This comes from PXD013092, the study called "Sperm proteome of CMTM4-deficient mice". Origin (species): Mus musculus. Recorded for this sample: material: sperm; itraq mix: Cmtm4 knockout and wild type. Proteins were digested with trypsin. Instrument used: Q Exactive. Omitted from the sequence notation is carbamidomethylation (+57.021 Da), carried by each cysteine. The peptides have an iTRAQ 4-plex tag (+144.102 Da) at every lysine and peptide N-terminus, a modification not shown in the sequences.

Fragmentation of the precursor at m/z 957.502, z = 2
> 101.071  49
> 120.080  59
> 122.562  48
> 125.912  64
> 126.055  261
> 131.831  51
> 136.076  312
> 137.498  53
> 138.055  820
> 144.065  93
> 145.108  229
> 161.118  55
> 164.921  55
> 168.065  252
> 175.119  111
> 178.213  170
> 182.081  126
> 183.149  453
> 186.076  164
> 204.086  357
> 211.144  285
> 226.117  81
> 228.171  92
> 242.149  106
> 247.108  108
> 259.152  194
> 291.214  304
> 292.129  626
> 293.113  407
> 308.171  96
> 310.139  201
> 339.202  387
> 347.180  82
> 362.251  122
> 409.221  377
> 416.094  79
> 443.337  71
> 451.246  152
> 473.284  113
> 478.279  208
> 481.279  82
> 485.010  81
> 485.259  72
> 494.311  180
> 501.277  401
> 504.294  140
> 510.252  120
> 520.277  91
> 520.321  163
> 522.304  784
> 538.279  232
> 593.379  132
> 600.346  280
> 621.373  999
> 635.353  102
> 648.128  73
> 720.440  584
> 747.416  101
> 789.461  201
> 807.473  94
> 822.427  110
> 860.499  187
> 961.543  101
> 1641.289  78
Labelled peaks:
621.373 → b4
522.304 → b3
292.129 → y2-H2O
720.440 → b5
293.113 → y2-NH3
339.202 → int PLQ
409.221 → b2
136.076 → imm(Y)
145.108 → cleaved tag
789.461 → b6-H2O
310.139 → y2
860.499 → b7-H2O
494.311 → a3
504.294 → b3-H2O
593.379 → a4
182.081 → y1
961.543 → b8-H2O
308.171 → b1
807.473 → b6
520.277 → y4
101.071 → imm(Q)
First choice: YTIVVSATASDAAPLQY
How sure: 0.99
PTMs: only the fixed ones | Elemental formula: C84[13C]3H136N19[15N]O28 | Intensity explained: 48% | Protein: ATP synthase F(1) complex subunit alpha, mitochondrial (Atp5f1a, Q03265) | Taxon: Mus musculus | Measured neutral mass: 1912.989 Da | Cleavage: one end was not made by the enzyme